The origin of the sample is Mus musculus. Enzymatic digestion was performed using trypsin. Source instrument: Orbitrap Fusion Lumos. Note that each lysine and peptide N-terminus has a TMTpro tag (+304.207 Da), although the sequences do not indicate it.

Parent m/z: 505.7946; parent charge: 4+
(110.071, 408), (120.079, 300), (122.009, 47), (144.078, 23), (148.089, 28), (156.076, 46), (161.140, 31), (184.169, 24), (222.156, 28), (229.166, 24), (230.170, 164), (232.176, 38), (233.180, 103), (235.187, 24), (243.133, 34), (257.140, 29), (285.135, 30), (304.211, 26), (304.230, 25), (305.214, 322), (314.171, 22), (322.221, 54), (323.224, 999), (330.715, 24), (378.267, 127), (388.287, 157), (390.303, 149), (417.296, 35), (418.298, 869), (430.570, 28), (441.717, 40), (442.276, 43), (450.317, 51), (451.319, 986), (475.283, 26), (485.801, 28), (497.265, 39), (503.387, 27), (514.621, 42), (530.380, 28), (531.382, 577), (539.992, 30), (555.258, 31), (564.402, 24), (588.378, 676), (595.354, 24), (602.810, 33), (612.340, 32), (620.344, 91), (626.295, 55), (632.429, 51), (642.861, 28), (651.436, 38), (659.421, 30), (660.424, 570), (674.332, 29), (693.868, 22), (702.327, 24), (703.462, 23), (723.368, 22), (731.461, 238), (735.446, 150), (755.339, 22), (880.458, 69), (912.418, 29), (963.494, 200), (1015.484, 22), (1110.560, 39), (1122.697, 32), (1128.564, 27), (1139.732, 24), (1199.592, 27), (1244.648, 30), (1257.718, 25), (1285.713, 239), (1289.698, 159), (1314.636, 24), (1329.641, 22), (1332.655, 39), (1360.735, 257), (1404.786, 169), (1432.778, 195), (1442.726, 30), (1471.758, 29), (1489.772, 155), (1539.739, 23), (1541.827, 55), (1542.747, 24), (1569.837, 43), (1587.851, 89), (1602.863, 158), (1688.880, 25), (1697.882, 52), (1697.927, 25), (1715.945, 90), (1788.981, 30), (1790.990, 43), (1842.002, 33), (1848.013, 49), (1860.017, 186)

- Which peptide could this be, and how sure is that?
  ILEALASSEDVHK, highly likely

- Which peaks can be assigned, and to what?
  451.319: y1+; 588.378: y2+; 1289.698: y9+; 430.570: y9+++; 1360.735: y10+; 1489.772: y11+; 497.265: y11+++; 1602.863: y12+; 418.298: b1+; 531.382: b2+; 660.424: b3+; 731.461: b4+; 1432.778: b11+; 1569.837: b12+; 1471.758: y11-H2O+; 390.303: a1+; 503.387: a2+; 632.429: a3+; 703.462: a4+; 1404.786: a11+; 243.133: int(LE); 314.171: int(LEA); 110.071: H immonium; 305.214: whole tag

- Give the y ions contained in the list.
  y1, y2, y9, y10, y11 and y12.

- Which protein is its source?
  Leucyl-cystinyl aminopeptidase (Lnpep, Q8C129), residues 893 to 905.

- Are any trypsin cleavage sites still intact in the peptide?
  The peptide contains none.